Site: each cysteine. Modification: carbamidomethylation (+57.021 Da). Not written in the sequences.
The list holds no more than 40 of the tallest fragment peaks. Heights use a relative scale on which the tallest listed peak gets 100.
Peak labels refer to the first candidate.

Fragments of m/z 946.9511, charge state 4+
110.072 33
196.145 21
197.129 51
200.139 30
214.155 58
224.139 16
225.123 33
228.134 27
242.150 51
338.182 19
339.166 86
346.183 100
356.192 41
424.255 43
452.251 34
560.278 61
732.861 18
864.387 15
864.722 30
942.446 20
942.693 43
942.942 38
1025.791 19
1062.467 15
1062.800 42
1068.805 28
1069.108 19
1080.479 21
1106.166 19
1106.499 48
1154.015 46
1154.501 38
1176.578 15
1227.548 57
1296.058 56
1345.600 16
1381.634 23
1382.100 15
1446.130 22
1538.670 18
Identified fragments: 346.183: y3, 560.278: y5, 732.861: y13²⁺, 1080.479: y18²⁺, 1154.015: y19²⁺, 1227.548: y20²⁺, 1296.058: y21²⁺, 864.387: y21³⁺, 1345.600: y22²⁺, 1025.791: y26³⁺, 1106.166: y28³⁺, 242.150: b2, 356.192: b3, 224.139: b2-H2O, 225.123: b2-NH3, 338.182: b3-H2O, 339.166: b3-NH3, 452.251: b4-NH3, 214.155: a2, 942.446: precursor-H2O⁴⁺, 942.693: precursor-NH3⁴⁺, 200.139: int(LN-CO), 228.134: int(LN), 110.072: imm. H, 864.722: y21³⁺+i, 942.942: precursor-NH3⁴⁺+i, 1106.499: y28³⁺+i
Best candidate: QLNIIQNAEAVHFFCNYEESRGNYLVDVDGNR - good, 90%
Elemental formula: C164H246N48O54S; Mass error: +1.4 ppm; Matched intensity: 75%; Species: Homo sapiens; Neutral mass: 3783.775 Da

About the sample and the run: The sample analysed here came from Homo sapiens. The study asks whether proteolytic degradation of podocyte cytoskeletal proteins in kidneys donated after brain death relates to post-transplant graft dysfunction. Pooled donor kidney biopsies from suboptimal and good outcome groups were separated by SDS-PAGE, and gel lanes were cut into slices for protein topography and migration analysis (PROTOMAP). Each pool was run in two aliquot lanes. Recorded for this sample: run type: fraction series; material: kidney cortex biopsy, pooled; fraction: gel slice 13. The enzyme used for digestion was trypsin. Recorded on Q Exactive HF.